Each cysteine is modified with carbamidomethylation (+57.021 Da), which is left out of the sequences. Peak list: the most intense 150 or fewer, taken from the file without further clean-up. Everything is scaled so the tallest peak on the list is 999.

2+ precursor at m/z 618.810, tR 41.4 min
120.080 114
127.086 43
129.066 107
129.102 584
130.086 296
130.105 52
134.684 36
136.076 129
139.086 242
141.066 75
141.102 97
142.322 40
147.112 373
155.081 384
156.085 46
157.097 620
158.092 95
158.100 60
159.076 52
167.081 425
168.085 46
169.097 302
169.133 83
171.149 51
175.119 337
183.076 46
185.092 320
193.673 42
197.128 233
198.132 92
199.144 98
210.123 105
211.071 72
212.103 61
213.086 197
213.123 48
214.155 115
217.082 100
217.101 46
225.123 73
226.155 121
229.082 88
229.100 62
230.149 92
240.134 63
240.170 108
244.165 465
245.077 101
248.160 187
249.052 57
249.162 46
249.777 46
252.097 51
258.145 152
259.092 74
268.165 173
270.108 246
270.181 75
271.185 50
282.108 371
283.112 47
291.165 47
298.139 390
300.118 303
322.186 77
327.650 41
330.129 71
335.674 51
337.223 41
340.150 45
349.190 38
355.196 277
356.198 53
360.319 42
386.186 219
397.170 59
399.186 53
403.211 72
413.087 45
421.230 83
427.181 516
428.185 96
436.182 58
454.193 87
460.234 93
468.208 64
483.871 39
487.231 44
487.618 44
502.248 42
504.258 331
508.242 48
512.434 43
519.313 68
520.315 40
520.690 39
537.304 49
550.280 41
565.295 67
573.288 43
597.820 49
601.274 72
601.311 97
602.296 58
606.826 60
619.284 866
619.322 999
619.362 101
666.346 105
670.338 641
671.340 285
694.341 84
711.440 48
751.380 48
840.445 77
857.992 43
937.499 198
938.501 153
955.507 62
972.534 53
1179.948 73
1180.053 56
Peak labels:
  147.112 y1
  244.165 y2
  502.248 y4
  573.288 y5
  670.338 y6
  335.674 y6²⁺
  840.445 y8
  937.499 y9
  185.092 b2
  300.118 b3
  397.170 b4
  454.193 b5
  129.102 y1-H2O
  130.086 y1-NH3
  226.155 y2-H2O
  355.196 y3-H2O
  167.081 b2-H2O
  282.108 b3-H2O
  436.182 b5-H2O
  157.097 a2
  268.165 int(PGL)
  270.108 int(DPG)
  298.139 int(PAE)
  330.129 int(AEE)
  427.181 int(PAEE)
  565.295 int(PGLPAE)
  130.105 y1-H2O 13C
  158.100 a2 13C
  168.085 b2-H2O 13C
  283.112 b3-H2O 13C
  356.198 y3-H2O 13C
  428.185 int(PAEE) 13C
  671.340 y6 13C
  938.501 y9 13C
Rank 1: [+26.0157]-ASDPGLPAEEPK
Confidence: fairly confident
Modified residues: an acetaldehyde adduct on the N-terminus; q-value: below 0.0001; Neutral mass: 1235.605 Da; Stretches of unproven order: A1-S2

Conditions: The sample analysed here came from Homo sapiens. OCI-AML5 cells treated with DMSO or 8 µM S656 for 5 h, lysed in Triton X-100 buffer, trypsin digested; Q Exactive HF with FAIMS stepping six compensation voltages, m/z 540-661 window; PEAKS X Pro and DEP analysis. Protease for the digest: trypsin. Run on Q Exactive HF, fragmented with HCD.